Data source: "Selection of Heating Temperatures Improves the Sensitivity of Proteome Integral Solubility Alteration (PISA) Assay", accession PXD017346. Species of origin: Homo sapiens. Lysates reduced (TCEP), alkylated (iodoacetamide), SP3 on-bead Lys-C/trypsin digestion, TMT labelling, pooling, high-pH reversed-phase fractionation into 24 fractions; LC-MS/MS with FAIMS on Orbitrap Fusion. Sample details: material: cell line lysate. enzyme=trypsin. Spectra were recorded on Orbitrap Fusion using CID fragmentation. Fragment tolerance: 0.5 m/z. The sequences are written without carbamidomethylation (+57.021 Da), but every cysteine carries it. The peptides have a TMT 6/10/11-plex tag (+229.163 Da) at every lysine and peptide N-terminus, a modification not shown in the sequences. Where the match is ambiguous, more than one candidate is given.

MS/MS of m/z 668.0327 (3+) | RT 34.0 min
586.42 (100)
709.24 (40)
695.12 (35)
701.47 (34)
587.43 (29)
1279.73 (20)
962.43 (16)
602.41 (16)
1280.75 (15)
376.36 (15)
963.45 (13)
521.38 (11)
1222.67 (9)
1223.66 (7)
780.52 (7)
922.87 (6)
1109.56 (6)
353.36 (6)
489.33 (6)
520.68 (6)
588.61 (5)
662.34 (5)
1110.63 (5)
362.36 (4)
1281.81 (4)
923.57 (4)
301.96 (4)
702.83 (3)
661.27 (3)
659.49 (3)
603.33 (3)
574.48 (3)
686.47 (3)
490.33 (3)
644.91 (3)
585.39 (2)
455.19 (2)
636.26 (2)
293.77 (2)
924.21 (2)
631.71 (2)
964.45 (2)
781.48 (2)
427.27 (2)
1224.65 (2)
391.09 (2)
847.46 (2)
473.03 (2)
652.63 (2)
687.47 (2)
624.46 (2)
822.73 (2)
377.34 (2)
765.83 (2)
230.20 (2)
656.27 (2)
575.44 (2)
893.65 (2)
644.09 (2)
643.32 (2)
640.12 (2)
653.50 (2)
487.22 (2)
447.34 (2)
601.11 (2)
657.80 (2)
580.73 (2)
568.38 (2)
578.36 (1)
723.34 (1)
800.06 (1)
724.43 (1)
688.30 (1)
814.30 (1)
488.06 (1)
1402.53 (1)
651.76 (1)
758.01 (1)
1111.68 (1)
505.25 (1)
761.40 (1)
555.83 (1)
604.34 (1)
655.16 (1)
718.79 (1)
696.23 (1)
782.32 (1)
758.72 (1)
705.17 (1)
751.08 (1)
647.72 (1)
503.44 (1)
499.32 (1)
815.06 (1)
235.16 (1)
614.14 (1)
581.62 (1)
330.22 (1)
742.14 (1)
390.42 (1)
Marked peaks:
ion	m/z
y1 +K	376.36
y2 +L	489.33
y3 +P	586.42
y3 2+	293.77
y4 2+ +H	362.36
y5 +G	780.52
b3 +ENT	574.48
b4 +S	661.27
b6 +WD	962.43
b7 +F	1109.56
b8 +L	1222.67
b9 +G	1279.73
b10 2+ +H	709.24
b2-H2O	455.19
y1 isotope	377.34
y3 isotope	587.43
y5 isotope	781.48
b7 isotope	1110.63
b8 isotope	1223.66
b9 isotope	1280.75
Likeliest peptide: ENTSWDFLGHPLK (confident, 99%)
Modified residues: only the fixed ones
Formula: C87[13C]8H142N20[15N]2O25
Intensity explained: 53%
Backbone bonds with an ion: 9 of 12
From protein: Cytochrome b5 reductase 4 (CYB5R4, Q7L1T6)